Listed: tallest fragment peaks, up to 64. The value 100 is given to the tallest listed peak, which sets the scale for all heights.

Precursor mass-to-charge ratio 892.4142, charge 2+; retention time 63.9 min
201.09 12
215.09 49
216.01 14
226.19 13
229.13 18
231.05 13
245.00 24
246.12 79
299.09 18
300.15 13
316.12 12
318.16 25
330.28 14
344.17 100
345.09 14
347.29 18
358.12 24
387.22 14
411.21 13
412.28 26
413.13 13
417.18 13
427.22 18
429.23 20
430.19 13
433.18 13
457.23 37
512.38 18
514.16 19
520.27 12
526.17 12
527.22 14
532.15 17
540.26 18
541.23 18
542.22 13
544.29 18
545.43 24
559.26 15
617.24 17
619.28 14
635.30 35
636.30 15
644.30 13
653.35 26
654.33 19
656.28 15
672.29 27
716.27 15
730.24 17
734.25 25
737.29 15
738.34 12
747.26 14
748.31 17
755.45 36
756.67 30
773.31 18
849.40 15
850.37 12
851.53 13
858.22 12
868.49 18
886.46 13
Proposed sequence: VDEISQTIDSDSFTVQ (99%)
Modified residues: none | Chemical formula: C75H118N18O32 | Theoretical neutral mass: 1782.8160 Da | Precursor mass error: -1.2 ppm | Matched intensity: 38% | Cleavages seen: 9 of 15 | Observed mass: 1782.814 Da | Specificity: one end was not made by the enzyme
Ions assigned: 246.12 y2, 347.29 y3, 215.09 b2, 344.17 b3, 457.23 b4, 544.29 b5, 672.29 b6, 773.31 b7, 886.46 b8, 229.13 y2-NH3, 526.17 b5-H2O, 755.45 b7-H2O, 868.49 b8-H2O, 316.12 a3, 429.23 a4, 644.30 a6

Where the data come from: The sample was prepared from Arabidopsis thaliana. Recorded for this sample: genotype: DCS5 overexpression (YFP tag); treatment: immunoprecipitation bait DCS5 (YFP tag). Digestion of the proteins employed trypsin. Acquisition details: instrument Orbitrap Fusion, fragmentation HCD. Expect fragment mass errors of up to 0.5 m/z.